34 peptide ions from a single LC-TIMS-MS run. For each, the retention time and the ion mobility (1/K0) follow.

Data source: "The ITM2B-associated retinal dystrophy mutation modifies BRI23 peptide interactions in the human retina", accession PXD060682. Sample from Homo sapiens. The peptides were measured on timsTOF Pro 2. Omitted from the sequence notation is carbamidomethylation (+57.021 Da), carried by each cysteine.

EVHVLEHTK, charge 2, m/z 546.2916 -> 1/K0 0.876, RT 6.9 min
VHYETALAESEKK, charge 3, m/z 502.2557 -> 1/K0 0.830, RT 10.9 min
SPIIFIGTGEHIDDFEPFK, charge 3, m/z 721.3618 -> 1/K0 0.955, RT 40.0 min
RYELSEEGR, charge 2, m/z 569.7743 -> 1/K0 0.894, RT 9.3 min
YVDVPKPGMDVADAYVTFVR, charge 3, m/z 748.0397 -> 1/K0 1.025, RT 37.7 min
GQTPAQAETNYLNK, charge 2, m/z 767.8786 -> 1/K0 1.028, RT 15.6 min
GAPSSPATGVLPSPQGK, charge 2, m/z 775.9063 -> 1/K0 1.025, RT 19.7 min
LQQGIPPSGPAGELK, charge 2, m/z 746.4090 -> 1/K0 1.026, RT 20.2 min
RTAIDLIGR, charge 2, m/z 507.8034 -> 1/K0 0.853, RT 20.0 min
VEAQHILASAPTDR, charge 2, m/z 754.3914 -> 1/K0 1.041, RT 16.1 min
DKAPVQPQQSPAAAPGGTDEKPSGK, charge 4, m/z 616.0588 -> 1/K0 0.915, RT 9.3 min
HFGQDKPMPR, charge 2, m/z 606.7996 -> 1/K0 0.910, RT 7.3 min
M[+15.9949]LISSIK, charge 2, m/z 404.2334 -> 1/K0 0.750, RT 20.6 min
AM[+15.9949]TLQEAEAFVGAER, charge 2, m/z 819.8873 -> 1/K0 1.060, RT 36.9 min
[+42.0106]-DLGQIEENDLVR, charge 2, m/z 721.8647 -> 1/K0 1.026, RT 27.5 min
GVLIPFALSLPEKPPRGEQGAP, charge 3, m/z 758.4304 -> 1/K0 1.060, RT 40.4 min
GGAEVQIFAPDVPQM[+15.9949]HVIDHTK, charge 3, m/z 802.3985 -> 1/K0 0.976, RT 32.7 min
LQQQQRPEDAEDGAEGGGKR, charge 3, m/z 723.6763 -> 1/K0 0.930, RT 6.4 min
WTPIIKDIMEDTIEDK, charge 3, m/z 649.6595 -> 1/K0 0.865, RT 41.4 min
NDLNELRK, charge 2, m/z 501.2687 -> 1/K0 0.834, RT 9.5 min
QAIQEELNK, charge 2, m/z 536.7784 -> 1/K0 0.846, RT 12.0 min
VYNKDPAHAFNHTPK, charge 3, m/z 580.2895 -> 1/K0 0.884, RT 9.3 min
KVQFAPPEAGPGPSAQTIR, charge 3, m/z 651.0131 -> 1/K0 0.861, RT 21.6 min
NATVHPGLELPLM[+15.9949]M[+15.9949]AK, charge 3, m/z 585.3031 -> 1/K0 0.821, RT 36.0 min
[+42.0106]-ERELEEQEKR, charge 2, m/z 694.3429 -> 1/K0 0.970, RT 7.1 min
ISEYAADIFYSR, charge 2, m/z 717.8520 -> 1/K0 1.010, RT 32.3 min
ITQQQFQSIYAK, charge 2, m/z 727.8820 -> 1/K0 1.016, RT 23.6 min
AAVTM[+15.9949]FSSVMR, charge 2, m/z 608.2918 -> 1/K0 0.902, RT 31.8 min
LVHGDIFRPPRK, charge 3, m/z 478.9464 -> 1/K0 0.789, RT 13.5 min
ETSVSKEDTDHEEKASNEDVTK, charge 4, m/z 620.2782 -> 1/K0 0.884, RT 6.2 min
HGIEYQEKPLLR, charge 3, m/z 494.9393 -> 1/K0 0.860, RT 15.1 min
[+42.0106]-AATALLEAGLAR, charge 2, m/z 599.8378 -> 1/K0 0.980, RT 42.0 min
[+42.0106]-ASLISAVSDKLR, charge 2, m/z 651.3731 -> 1/K0 1.027, RT 42.4 min
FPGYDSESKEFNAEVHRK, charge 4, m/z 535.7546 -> 1/K0 0.833, RT 18.4 min